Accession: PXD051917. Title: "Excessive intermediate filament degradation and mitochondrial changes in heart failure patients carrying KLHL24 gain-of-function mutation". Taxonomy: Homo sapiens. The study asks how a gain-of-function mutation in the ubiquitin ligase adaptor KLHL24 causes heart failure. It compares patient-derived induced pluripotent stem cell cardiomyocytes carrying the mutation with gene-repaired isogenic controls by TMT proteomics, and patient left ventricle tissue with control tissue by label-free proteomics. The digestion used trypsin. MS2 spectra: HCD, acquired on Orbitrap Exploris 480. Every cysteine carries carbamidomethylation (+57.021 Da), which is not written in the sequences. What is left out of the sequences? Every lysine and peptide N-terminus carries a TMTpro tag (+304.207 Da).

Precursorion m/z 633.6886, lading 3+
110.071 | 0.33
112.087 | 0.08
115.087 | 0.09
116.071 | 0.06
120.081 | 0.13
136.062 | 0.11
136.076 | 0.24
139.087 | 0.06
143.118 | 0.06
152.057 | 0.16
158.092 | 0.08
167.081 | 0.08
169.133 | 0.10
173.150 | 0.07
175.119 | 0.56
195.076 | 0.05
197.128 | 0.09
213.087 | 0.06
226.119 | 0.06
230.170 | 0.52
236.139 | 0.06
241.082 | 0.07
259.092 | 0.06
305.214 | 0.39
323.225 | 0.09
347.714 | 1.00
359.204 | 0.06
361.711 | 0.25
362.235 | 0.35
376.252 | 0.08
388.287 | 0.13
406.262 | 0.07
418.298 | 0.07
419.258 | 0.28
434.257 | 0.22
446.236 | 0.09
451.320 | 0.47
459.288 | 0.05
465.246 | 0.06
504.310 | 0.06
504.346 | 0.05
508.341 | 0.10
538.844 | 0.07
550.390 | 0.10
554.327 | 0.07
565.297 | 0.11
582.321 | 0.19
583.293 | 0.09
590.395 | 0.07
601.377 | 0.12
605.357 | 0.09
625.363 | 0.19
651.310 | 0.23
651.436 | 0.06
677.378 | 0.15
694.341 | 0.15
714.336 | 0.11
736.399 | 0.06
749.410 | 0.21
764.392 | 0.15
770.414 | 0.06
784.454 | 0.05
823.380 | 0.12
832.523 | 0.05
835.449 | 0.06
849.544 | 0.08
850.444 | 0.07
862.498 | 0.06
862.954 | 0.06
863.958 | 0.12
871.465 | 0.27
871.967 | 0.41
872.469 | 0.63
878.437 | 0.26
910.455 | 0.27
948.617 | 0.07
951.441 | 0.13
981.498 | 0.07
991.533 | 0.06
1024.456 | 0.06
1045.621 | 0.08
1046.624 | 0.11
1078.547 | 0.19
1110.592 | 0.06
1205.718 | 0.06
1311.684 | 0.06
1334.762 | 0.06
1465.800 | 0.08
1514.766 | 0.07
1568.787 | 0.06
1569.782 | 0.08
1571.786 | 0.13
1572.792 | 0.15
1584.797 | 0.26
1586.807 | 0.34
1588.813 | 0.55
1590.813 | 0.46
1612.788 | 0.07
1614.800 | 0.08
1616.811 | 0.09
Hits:
1) EMEEQVEIKR (90%)
Mods: only the fixed ones; Chemical formula: C69[13C]14H141N17[15N]4O26S; Precursor error: +0.6 ppm; Explained intensity: 16%; Cleavages seen: 7 of 9; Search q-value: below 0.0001; Protein: Ecotropic viral integration site 5 protein homolog (EVI5, O60447); Residues: 422-431; Taxon: Homo sapiens; Residues the ladder does not order: E7-K9
Assigned peaks:
ion	m/z
y1+	175.119
y4+	849.544
y5+	948.617
y6++	538.844
y7+	1205.718
y8+	1334.762
y9+	1465.800
b1+	434.257
b2+	565.297
b3+	694.341
b4+	823.380
b5+	951.441
y1-NH3+	158.092
y2-NH3+	590.395
y4-NH3+	832.523
a1+	406.262
immonium R-NH3	112.087
tag ion	305.214